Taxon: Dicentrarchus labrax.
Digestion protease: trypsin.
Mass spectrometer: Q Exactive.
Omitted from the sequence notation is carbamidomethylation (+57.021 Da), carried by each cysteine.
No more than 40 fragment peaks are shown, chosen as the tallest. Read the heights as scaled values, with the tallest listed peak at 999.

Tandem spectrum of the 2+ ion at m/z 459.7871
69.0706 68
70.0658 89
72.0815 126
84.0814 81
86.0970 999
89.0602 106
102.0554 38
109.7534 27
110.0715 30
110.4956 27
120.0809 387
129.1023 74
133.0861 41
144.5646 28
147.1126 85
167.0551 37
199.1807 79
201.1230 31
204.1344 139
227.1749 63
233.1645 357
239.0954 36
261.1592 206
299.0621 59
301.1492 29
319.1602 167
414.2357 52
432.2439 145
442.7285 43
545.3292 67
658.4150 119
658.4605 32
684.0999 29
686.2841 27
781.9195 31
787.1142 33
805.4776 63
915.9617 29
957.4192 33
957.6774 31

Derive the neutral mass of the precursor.
917.560 Da, obtained as 2 × (m/z − 1.00728).

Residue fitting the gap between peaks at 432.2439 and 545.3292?
The gap amounts to 113.0853; the matching residue is leucine or isoleucine (L/I) at residue mass 113.0841.

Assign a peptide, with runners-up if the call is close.
1. IFLILDGK (confidence 99%)

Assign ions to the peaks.
84.0814,imm K-NH3
86.0970,imm L/I
120.0809,imm F
129.1023,y(1)-H2O
147.1126,y(1)
199.1807,int. LI-CO
204.1344,y(2)
227.1749,int. LI
233.1645,a(2)
261.1592,b(2)
301.1492,y(3)-H2O
319.1602,y(3)
414.2357,y(4)-H2O
432.2439,y(4)
545.3292,y(5)
658.4150,y(6)
805.4776,y(7)